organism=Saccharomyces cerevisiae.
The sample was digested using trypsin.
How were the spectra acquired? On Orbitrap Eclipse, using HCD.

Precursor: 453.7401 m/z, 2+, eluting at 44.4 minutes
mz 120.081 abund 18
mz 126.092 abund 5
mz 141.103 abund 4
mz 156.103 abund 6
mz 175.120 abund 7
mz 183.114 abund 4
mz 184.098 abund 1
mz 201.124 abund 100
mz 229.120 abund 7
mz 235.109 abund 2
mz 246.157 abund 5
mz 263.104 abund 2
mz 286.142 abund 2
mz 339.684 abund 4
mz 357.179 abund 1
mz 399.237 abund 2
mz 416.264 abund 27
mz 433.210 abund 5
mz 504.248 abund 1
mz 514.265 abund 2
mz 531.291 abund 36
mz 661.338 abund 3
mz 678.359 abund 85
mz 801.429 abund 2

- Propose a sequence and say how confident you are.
  DIFDK(+42.01)AR
Estimated probability: 0.99

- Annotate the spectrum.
  175.120 is y1, 246.157 is y2, 416.264 is y3, 531.291 is y4, 678.359 is y5, 339.684 is y5(2+), 229.120 is b2, 399.237 is y3-NH3, 514.265 is y4-NH3, 661.338 is y5-NH3, 201.124 is a2, 235.109 is internal FD-CO, 263.104 is internal FD, 286.142 is internal DK(+42.01), 357.179 is internal DK(+42.01)A, 433.210 is internal FDK(+42.01), 504.248 is internal FDK(+42.01)A, 120.081 is imm. F, 126.092 is imm. K(ac)-NH3

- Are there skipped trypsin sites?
  There are none.

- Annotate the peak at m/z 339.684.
  m/z 339.684 represents y5(2+), namely the last 5 residues (FDKAR), charge 2+.

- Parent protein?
  Cell division control protein 48 (CDC48, P25694), residues 571 to 577.

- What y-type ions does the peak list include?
  y1, y2, y3, y4 and y5.